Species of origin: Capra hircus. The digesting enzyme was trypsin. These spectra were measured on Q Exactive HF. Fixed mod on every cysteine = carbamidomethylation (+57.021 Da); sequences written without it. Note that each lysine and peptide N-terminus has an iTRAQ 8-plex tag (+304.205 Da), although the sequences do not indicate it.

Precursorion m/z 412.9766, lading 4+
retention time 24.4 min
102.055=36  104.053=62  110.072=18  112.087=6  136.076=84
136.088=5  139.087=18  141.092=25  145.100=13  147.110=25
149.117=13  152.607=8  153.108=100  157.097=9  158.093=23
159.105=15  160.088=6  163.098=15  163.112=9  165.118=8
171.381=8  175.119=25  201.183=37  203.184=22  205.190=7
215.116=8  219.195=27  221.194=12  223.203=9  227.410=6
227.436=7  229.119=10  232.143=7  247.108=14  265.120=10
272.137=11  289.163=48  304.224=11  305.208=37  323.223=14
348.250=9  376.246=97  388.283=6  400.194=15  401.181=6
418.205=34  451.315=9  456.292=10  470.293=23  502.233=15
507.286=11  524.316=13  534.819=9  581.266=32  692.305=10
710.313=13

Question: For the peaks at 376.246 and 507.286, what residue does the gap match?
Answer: The observed gap, 131.040, agrees with the residue mass of methionine (M), 131.040.

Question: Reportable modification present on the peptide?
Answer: The answer is no.

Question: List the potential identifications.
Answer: AMKEYEGGR (99%)

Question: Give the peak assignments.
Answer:
ion	m/z
Imm-E	102.06
Imm-M	104.05
Imm-R-17	112.09
Imm-Y	136.08
y1-17	158.09
y1	175.12
y2-17	215.12
y2	232.14
y3-17	272.14
y3	289.16
a1	348.25
b1	376.25
y4-18	400.19
y4-17	401.18
y4	418.21
b3^2+	470.29
b2	507.29
b4^2+	534.82
y5	581.27
y6-18	692.31
y6	710.31

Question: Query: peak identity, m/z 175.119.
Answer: The peak at m/z 175.119 is the ion y1, which here means the last residue (R), charge 1+.

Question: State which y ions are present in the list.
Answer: y1, y2, y3, y4, y5 and y6.

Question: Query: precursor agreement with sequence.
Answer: m/z (calc) = 412.9789; error = -5.5 ppm.

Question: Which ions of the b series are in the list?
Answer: b1, b2, b3 and b4.